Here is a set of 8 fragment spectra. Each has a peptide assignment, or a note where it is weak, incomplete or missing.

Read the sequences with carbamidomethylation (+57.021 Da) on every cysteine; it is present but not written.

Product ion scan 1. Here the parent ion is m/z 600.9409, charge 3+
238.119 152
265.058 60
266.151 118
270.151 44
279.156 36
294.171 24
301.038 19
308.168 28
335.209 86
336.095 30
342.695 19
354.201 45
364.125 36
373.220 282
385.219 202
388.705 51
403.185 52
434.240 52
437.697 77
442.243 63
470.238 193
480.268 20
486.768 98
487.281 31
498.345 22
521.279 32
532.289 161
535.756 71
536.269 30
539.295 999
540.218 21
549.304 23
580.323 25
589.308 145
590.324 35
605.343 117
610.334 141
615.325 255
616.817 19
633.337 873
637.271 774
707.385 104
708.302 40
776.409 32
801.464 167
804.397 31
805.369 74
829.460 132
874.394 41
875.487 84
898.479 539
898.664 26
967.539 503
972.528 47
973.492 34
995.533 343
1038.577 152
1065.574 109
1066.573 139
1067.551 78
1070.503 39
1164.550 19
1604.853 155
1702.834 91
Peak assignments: 373.22 -> y3; 540.22 -> y4; 637.27 -> y5; 805.37 -> y7; 403.19 -> y7²⁺; 385.22 -> b3; 532.29 -> b4; 633.34 -> b5; 829.46 -> b7; 1164.55 -> b10; 442.24 -> y4-H3PO4; 539.30 -> y5-H3PO4; 270.15 -> y5-H3PO4²⁺; 610.33 -> y6-H3PO4; 707.39 -> y7-H3PO4; 437.70 -> y8-H3PO4²⁺; 1070.50 -> y10-H3PO4; 535.76 -> y10-H3PO4²⁺; 615.33 -> b5-H2O; 308.17 -> b5-H2O²⁺; 898.48 -> b8-H3PO4; 995.53 -> b9-H3PO4; 1066.57 -> b10-H3PO4; 605.34 -> a5; 801.46 -> a7; 265.06 -> int S(+79.97)P; 266.15 -> int PAP; 336.10 -> int S(+79.97)PA; 364.13 -> int PVS(+79.97)
Hits:
1) RIDFTPVS(+79.97)PAPS(+79.97)PTR (98%)
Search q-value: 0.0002
Organism: Homo sapiens
Residues whose order the peaks leave open: R1-D3, P6-V7, P9-A10, P13-R15

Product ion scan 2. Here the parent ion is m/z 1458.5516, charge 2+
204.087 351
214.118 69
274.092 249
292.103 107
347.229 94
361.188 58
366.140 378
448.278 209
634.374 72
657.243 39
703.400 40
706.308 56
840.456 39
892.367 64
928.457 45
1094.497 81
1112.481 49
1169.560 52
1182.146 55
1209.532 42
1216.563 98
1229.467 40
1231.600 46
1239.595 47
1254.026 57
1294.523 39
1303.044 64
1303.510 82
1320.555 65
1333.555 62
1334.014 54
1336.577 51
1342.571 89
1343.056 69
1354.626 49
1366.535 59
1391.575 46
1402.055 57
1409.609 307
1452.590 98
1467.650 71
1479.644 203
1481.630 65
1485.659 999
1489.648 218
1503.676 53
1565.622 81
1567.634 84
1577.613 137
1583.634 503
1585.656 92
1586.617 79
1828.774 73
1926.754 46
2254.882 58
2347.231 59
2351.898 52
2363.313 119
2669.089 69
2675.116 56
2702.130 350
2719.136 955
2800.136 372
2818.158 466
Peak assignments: 347.23 -> y3; 448.28 -> y4; 634.37 -> y6; 214.12 -> b2; 361.19 -> b3; 706.31 -> b6; 892.37 -> b8; 1366.54 -> b12; 703.40 -> y7-H3PO4; 840.46 -> y8-H3PO4; 1094.50 -> y10-H3PO4; 1209.53 -> y11-H3PO4; 1452.59 -> y13-H3PO4; 1567.63 -> y14-H3PO4; 1926.75 -> y17-H3PO4; 1229.47 -> y22-H3PO4²⁺
Hits:
1) VNFSEEGETEEDDQDS(+79.97)SHS(+79.97)SVTTVK (35%)
2) VNFSEEGETEEDDQDSS(+79.97)HS(+79.97)SVTTVK (30%)
3) VNFSEEGETEEDDQDS(+79.97)S(+79.97)HSSVTTVK (10%)

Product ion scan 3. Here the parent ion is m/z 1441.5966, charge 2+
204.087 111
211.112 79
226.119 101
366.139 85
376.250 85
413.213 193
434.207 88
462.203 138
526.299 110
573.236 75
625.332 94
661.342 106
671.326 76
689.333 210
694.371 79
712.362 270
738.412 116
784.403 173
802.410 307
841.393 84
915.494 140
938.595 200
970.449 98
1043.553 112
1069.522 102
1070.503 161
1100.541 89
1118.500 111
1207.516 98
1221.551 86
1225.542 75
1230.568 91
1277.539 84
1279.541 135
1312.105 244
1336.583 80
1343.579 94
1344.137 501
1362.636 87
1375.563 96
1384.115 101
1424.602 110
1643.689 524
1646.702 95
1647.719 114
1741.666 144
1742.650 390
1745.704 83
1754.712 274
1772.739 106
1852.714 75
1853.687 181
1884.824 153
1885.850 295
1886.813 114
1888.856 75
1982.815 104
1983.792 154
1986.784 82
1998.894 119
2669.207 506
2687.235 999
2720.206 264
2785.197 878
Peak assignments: 413.21 -> y3; 526.30 -> y4; 712.36 -> y6; 841.39 -> y7; 970.45 -> y8; 689.33 -> b7; 802.41 -> b8; 915.49 -> b9; 1043.55 -> b10; 1225.54 -> y11-H3PO4; 1741.67 -> y15-H3PO4; 1982.82 -> y17-H3PO4; 625.33 -> b7-CH4SO; 671.33 -> b7-H2O; 738.41 -> b8-CH4SO; 784.40 -> b8-H2O
Hits:
1) VQSGM(+15.99)GLILQGYES(+79.97)GS(+79.97)EEEGEIHEK (50%)
2) VQSGM(+15.99)GLILQGY(+79.97)ESGS(+79.97)EEEGEIHEK (30%)
3) VQSGM(+15.99)GLILQGY(+79.97)ES(+79.97)GSEEEGEIHEK (10%)
Organism: Homo sapiens

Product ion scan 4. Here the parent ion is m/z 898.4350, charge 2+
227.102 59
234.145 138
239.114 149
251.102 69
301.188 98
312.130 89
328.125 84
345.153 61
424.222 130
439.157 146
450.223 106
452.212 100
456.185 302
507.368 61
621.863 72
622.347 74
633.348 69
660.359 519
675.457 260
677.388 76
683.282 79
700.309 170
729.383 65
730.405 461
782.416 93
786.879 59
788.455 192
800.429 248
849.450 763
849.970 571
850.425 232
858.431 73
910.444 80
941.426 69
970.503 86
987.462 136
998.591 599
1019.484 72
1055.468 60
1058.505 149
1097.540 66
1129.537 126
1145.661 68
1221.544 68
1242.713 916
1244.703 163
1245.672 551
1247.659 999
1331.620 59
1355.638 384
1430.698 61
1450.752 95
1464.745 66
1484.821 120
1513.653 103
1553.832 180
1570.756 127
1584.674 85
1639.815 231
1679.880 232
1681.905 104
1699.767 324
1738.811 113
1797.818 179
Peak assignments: 234.15 -> y2; 450.22 -> y4; 660.36 -> y6; 788.46 -> y7; 998.59 -> y9; 1145.66 -> y10; 1242.71 -> y11; 621.86 -> y11²⁺; 1484.82 -> y13; 1553.83 -> y14-H2O; 328.13 -> b4-H3PO4; 456.19 -> b5-H3PO4; 700.31 -> b7-H3PO4; 910.44 -> b9-H3PO4; 1464.75 -> b14-H3PO4; 849.45 -> precursor-H3PO4²⁺
Hits:
1) S(+79.97)GSNQPFPIKPLSESK (85%)
2) SGS(+79.97)NQPFPIKPLSESK (15%)
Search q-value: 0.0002
Organism: Homo sapiens
Residues whose order the peaks leave open: S1-S3, N4-Q5, P8-I9, P11-L12, S13-E14, S15-K16

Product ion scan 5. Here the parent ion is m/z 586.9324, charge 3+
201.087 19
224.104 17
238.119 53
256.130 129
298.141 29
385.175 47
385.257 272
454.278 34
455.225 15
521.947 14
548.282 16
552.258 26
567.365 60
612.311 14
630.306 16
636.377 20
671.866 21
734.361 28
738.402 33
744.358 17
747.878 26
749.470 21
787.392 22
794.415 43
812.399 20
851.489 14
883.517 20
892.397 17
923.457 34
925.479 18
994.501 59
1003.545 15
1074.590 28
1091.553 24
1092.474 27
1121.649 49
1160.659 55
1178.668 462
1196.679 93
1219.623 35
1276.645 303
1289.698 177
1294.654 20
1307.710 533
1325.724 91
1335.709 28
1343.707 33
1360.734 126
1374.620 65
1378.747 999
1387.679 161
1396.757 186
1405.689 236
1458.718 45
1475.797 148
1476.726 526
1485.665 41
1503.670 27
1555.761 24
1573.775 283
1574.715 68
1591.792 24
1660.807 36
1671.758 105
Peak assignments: 385.26 -> y3; 552.26 -> y4; 1374.62 -> y11; 1503.67 -> y12; 1574.72 -> y13; 1671.76 -> y14; 256.13 -> b3; 385.18 -> b4; 454.28 -> y4-H3PO4; 567.37 -> y5-H3PO4; 734.36 -> y6-H3PO4; 1003.55 -> y8-H3PO4; 1219.62 -> y10-H3PO4; 1276.65 -> y11-H3PO4; 1405.69 -> y12-H3PO4; 1485.67 -> y12-H2O; 1476.73 -> y13-H3PO4; 1573.78 -> y14-H3PO4; 787.39 -> y14-H3PO4²⁺; 238.12 -> b3-H2O; 455.23 -> b9-H2O²⁺; 298.14 -> int PAE
Hits:
1) SPAEGSERLS(+79.97)LS(+79.97)PLR (65%)
2) SPAEGS(+79.97)ERLSLS(+79.97)PLR (25%)
3) S(+79.97)PAEGSERLSLS(+79.97)PLR (5%)
Organism: Homo sapiens

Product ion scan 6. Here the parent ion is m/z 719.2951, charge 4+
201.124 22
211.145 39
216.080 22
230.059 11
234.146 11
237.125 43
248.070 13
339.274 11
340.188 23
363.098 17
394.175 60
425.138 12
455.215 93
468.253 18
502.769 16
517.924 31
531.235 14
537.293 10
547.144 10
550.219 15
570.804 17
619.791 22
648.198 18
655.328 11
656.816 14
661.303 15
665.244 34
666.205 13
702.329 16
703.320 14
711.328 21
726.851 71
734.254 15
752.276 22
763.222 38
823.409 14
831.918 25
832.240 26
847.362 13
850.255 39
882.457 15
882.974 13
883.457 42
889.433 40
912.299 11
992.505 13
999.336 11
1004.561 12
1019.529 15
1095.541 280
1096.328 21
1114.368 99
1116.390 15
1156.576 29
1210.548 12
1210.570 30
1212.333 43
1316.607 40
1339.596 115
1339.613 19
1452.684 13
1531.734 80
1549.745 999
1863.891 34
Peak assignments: 234.15 -> y2; 394.18 -> y3; 531.24 -> y4; 883.46 -> y7; 1095.54 -> y9; 1210.57 -> y10; 1339.61 -> y11; 1452.68 -> y12; 726.85 -> y12²⁺; 1549.75 -> y13; 831.92 -> y14²⁺; 889.43 -> y15²⁺; 547.14 -> b4; 648.20 -> b5; 763.22 -> b6; 850.26 -> b7; 1212.33 -> b10; 661.30 -> y11-H2O²⁺; 1531.73 -> y13-H2O; 823.41 -> y14-NH3²⁺; 550.22 -> b5-H3PO4; 665.24 -> b6-H3PO4; 752.28 -> b7-H3PO4; 832.24 -> b7-H2O; 912.30 -> b8-H3PO4; 999.34 -> b9-H3PO4; 1114.37 -> b10-H3PO4; 211.15 -> int IP; 230.06 -> int SC-H2O; 248.07 -> int SC; 340.19 -> int PLE; 363.10 -> int DSC; 455.22 -> int PLED
Hits:
1) T(+79.97)YSDTDSCSDIPLEDPDRPVHCSK (60%)
2) TYS(+79.97)DTDSCSDIPLEDPDRPVHCSK (35%)
Organism: Homo sapiens

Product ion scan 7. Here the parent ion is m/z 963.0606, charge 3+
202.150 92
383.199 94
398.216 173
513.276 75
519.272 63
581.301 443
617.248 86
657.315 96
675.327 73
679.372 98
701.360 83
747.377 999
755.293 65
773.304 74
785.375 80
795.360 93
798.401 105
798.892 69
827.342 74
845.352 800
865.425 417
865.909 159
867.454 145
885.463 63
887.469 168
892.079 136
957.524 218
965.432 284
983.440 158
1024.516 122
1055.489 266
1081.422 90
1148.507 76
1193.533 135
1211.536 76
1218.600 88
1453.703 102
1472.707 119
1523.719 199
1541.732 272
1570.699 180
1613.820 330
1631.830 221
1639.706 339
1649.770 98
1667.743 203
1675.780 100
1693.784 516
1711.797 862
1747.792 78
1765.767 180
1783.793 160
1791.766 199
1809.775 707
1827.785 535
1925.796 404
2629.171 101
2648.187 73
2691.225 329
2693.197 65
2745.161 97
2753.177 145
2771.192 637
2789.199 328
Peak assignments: 513.28 -> y5; 701.36 -> y7; 887.47 -> y9; 1024.52 -> y10; 581.30 -> y11²⁺; 1218.60 -> y12; 398.22 -> b4-H3PO4
Hits:
1) RATS(+79.97)PSSSVS(+79.97)GDFDDGHHSVSTPGPSR (25%)
2) RATS(+79.97)PSSS(+79.97)VSGDFDDGHHSVSTPGPSR (20%)
3) RATS(+79.97)PSS(+79.97)SVSGDFDDGHHSVSTPGPSR (15%)
4) RATS(+79.97)PS(+79.97)SSVSGDFDDGHHSVSTPGPSR (15%)

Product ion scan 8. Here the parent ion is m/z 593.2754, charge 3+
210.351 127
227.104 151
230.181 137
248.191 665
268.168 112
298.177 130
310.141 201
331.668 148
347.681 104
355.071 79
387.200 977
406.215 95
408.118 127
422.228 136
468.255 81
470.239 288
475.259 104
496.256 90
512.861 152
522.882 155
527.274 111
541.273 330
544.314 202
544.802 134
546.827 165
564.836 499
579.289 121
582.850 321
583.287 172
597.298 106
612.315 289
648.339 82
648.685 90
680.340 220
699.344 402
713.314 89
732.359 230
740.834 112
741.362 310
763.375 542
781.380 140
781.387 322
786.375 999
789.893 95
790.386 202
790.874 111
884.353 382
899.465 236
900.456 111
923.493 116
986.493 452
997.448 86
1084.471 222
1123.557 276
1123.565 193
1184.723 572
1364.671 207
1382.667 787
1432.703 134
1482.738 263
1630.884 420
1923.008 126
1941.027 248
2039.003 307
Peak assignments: 387.20 -> y3; 884.35 -> y8; 997.45 -> y9; 1084.47 -> y10; 740.83 -> y14²⁺; 298.18 -> b3; 347.68 -> b7²⁺; 781.39 -> b8; 470.24 -> y4-H3PO4; 541.27 -> y5-H3PO4; 612.32 -> y6-H3PO4; 699.34 -> y7-H3PO4; 786.38 -> y8-H3PO4; 899.47 -> y9-H3PO4; 986.49 -> y10-H3PO4; 1123.56 -> y11-H3PO4; 1382.67 -> y14-H3PO4; 789.89 -> y16-H3PO4²⁺; 763.38 -> b8-H2O; 268.17 -> int PVA
Hits:
1) TPVASTHSISSAAT(+79.97)PDR (99%)
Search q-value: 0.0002
Organism: Homo sapiens
Residues whose order the peaks leave open: T1-V3, A4-H7, S10-T14, P15-R17

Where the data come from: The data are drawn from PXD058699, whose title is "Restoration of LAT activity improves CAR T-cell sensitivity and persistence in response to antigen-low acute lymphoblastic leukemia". Origin (species): Homo sapiens. Enzymatic digestion was performed using trypsin. Acquisition was done on Q Exactive HF-X. Charge deconvolution was applied to those fragments whose charge was readable.